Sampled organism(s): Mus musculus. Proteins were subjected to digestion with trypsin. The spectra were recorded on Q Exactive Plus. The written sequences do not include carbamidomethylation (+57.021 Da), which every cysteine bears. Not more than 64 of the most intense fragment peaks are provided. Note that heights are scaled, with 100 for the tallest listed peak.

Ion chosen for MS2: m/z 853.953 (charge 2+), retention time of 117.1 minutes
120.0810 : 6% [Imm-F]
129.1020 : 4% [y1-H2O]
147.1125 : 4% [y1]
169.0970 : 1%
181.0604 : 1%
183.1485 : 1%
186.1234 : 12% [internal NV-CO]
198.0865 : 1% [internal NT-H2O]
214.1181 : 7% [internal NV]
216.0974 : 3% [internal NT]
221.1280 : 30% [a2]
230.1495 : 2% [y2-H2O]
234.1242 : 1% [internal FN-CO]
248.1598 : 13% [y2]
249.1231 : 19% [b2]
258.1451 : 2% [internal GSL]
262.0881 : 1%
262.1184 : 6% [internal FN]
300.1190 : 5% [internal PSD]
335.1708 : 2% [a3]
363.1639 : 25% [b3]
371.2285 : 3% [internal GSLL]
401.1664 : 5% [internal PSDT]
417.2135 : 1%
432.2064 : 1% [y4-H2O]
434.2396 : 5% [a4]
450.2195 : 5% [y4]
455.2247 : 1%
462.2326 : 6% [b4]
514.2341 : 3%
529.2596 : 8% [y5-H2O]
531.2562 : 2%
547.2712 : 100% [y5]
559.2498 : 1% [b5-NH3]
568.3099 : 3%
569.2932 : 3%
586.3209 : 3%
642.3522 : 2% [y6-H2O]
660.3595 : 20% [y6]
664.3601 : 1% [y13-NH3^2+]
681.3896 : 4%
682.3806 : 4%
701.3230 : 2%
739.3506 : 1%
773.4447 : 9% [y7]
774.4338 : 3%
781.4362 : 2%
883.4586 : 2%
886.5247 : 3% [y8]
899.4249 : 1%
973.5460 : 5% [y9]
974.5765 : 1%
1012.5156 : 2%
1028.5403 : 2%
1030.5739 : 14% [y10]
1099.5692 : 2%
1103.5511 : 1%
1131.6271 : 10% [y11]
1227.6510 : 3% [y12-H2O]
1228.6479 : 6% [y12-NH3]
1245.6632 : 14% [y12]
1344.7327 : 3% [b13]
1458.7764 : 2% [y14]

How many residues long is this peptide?
16 residues long.

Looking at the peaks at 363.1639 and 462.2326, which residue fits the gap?
Here the gap is 99.0687, a match for valine (V) with its residue mass of 99.0684.

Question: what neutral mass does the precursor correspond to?
From (m/z − 1.00728) × 2 we get 1705.891 Da.

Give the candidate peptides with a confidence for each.
TFNVNTGSLLLPSDTK
Confidence: almost certain

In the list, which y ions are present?
y1, y2, y4, y5, y6, y7, y8, y9, y10, y11, y12 and y14.